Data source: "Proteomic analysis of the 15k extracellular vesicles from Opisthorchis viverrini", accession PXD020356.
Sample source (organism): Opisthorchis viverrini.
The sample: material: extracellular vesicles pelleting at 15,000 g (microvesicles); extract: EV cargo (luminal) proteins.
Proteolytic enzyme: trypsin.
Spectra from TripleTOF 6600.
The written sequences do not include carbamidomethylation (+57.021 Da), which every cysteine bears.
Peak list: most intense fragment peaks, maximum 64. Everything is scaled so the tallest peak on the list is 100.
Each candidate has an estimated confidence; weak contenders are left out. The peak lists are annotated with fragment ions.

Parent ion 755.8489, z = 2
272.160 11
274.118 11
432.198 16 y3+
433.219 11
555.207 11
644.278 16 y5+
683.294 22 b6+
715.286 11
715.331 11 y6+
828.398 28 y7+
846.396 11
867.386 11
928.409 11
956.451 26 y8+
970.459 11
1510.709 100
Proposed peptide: SCGLHQLAPDCPR
Conf.: 90%
Chemical formula: C61H99N21O20S2; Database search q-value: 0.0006; Neutral mass: 1509.683 Da